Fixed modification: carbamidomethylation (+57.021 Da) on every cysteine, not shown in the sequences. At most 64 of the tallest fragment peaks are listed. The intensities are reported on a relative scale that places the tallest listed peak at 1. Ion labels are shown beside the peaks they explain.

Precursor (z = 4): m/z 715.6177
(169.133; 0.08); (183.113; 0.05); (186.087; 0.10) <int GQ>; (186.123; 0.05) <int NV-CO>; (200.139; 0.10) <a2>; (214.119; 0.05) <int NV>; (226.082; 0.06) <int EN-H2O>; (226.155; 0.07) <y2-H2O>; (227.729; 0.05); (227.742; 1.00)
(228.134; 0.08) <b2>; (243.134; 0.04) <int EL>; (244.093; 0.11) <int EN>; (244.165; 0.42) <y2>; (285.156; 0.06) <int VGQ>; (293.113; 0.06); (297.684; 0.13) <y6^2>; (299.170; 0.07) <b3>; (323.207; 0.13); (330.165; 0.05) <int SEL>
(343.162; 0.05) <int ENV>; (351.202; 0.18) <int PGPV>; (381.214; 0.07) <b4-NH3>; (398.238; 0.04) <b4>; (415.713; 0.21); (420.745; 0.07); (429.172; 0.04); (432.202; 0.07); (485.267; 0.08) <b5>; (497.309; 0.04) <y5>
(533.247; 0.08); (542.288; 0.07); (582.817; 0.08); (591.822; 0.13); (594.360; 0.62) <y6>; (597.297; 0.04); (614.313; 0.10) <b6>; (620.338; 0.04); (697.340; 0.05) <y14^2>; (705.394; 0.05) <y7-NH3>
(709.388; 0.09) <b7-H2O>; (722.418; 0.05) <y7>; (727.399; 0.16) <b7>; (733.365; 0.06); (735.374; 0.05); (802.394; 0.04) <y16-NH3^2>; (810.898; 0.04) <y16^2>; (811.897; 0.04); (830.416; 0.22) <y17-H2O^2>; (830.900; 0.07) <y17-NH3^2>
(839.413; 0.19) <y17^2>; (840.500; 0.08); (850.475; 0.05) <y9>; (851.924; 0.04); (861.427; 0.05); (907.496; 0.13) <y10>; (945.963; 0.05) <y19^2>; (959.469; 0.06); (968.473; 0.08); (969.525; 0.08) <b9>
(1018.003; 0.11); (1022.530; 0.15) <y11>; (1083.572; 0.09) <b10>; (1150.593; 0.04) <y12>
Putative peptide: QVAVSELLENVGQVNEQDGGAQPGPVPK 99%
Mods: none | Chemical formula: C122H199N35O44 | Precursor error: +0.2 ppm | Share of listed intensity explained: 60% | Cleavages seen: 19 of 27 | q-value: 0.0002
Further peaks fit a co-eluting peptide: HQQLLDLAQDHFSSVSQVYEEDAVPSITPCR, charge 5, m/z 714.75; its peaks: y3 432.202, y4 533.247, y6 733.365, b6 735.374

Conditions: Peptides were produced with trypsin as the protease. Fragment ions were generated by HCD.